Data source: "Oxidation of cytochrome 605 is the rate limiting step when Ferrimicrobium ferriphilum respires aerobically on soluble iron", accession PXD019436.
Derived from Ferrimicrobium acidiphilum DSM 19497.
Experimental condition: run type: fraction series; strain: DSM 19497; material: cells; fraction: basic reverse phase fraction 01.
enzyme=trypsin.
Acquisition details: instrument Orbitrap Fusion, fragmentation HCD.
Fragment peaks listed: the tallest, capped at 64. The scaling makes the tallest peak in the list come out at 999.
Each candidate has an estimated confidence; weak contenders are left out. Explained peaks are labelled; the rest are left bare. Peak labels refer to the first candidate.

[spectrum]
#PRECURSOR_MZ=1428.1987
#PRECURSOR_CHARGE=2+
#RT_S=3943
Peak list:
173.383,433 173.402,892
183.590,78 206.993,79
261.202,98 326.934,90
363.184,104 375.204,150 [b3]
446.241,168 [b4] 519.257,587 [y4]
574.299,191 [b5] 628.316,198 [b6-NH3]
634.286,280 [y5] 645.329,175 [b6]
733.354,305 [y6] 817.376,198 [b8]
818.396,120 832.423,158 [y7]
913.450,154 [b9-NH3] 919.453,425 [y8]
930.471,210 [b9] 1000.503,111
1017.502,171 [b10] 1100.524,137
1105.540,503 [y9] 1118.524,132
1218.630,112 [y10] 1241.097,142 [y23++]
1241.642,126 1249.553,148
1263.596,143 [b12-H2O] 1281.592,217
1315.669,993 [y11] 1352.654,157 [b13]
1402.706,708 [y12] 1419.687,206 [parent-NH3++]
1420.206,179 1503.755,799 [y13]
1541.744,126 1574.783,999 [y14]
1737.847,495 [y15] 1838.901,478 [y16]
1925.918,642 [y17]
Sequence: FLNAQAGDLSTYATSPIWSVVDGPW(diox)K
Match probability: 0.85
Other possibilities: none of these - 0.15
Monoisotopic mass: 2854.3814 Da; Precursor mass error: +0.5 ppm; Share of listed intensity explained: 76%; Cleavages seen: 19 of 25; From protein: Periplasmic oligopeptide-binding protein (oppA, A0A0D8FXN5); Protein positions: 243-268; Protein's organism: Ferrimicrobium acidiphilum; Observed mass: 2854.383 Da; Stretches of unproven order: F1-N3, G7-D8, G23-K26